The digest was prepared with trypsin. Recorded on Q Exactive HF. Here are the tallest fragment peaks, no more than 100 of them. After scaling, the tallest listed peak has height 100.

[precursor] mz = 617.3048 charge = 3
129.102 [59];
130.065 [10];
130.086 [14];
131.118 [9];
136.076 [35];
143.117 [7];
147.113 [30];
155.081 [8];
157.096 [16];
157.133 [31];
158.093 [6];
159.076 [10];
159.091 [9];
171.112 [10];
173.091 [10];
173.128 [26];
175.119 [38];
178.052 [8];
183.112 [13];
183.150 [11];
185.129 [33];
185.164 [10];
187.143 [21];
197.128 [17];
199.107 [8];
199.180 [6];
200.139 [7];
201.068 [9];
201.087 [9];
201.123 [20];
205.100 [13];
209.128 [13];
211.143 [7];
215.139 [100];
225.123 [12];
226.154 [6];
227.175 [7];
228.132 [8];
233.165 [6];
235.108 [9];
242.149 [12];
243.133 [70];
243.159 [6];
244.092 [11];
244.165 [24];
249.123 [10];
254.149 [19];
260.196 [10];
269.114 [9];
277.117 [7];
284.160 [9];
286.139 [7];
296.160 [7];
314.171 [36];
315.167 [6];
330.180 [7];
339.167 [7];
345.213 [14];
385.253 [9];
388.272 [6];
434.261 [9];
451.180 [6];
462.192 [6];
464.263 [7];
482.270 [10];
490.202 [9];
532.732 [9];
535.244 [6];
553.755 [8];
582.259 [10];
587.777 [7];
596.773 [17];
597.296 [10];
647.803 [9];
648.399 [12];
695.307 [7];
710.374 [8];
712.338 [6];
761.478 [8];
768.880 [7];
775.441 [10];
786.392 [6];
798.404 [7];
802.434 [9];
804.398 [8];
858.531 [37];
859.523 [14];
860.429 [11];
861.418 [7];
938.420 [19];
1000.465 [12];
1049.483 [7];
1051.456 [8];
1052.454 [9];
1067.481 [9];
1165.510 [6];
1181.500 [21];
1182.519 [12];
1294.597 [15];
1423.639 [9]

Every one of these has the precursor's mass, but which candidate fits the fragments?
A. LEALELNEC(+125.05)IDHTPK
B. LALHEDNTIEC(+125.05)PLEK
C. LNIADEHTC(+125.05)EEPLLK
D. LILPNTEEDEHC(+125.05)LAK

A, i.e. LEALELNEC(+125.05)IDHTPK. Tally of matched b and y ions: 15 for A, 2 for B, 4 for C and 3 for D.

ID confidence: 99%
Assignments: [(147.113, "y1"), (244.165, "y2"), (345.213, "y3"), (482.270, "y4"), (597.296, "y5"), (710.374, "y6"), (1067.481, "y8"), (1294.597, "y10"), (647.803, "y10++"), (1423.639, "y11"), (712.338, "y11++"), (768.880, "y12++"), (804.398, "y13++"), (243.133, "b2"), (314.171, "b3"), (129.102, "y1-H2O"), (130.086, "y1-NH3"), (226.154, "y2-H2O"), (464.263, "y4-H2O"), (1049.483, "y8-H2O"), (582.259, "y9-H2O++"), (225.123, "b2-H2O"), (296.160, "b3-H2O"), (215.139, "a2")]
Looks chimeric with: LQGGKDFNMPLTISSLK, 3+, precursor 617.00. Ions: b2 242.149, y2 260.196, y4 434.261, y7 761.478, y8 858.531, b8 860.429